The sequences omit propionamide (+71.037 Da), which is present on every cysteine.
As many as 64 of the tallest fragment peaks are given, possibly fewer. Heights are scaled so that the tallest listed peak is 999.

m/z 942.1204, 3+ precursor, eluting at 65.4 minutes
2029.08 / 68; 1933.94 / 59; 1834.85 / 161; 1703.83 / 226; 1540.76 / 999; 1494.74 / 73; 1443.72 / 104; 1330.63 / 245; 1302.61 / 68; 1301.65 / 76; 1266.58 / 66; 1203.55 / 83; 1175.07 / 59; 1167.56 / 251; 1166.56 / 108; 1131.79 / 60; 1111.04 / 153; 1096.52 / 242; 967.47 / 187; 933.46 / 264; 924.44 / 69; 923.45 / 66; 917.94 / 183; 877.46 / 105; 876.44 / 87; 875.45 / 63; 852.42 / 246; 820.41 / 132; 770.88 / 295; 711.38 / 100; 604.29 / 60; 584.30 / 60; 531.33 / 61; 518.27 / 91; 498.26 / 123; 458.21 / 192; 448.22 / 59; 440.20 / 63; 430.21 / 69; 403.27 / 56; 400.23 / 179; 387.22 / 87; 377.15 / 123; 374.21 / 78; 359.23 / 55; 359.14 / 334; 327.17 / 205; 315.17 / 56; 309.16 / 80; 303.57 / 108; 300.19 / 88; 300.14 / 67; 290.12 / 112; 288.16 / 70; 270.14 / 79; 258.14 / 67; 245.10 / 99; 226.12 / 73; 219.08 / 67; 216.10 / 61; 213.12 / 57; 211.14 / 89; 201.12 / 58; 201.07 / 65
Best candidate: SAMSVQSSLVMYPIYAYGSEEQKQK
Probability correct: 0.98
Modified residues: none
Chemical formula: C124H194N30O41S2
Precursor mass error: -2.3 ppm
Intensity explained: 73%
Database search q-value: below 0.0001
Species: Bos taurus
Peaks accounted for: y3 +KQK at 403.27, y4 +Q at 531.33, y7 +SEE at 876.44, y8 +G at 933.46, y9 +Y at 1096.52, y10 +A at 1167.56, y11 +Y at 1330.63, y12 +I at 1443.72, y13 +P at 1540.76, y13^2 at 770.88, y14 +Y at 1703.83, y14^2 at 852.42, y15 +M at 1834.85, y15^2 at 917.94, y16 +V at 1933.94, y16^2 at 967.47, y19^2 +SSL at 1111.04, y20^2 +Q at 1175.07, b3 +SAM at 290.12, b4 +S at 377.15, b6 +VQ at 604.29, b14 at 1494.74, y2-17 at 258.14, y7-17^2 at 430.21, y20-17^2 at 1166.56, b4-18 at 359.14, b5-18 at 458.21, b12-18 at 1266.58, internal MS-18 at 201.07, internal SL at 201.12, internal PI at 211.14, internal QS at 216.10, internal MS at 219.08, internal SSL-18 at 270.14, internal SSL at 288.16, internal SLV at 300.19, internal SVQ at 315.17, internal YPI at 374.21, internal SSLV at 387.22

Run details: Species: Bos taurus. The sample: strain: German Holstein; material: kidney cortex and medulla; medium: total mixed ration, 15% crude protein. The peptides come from proteins digested with trypsin. Acquired on Q Exactive HF.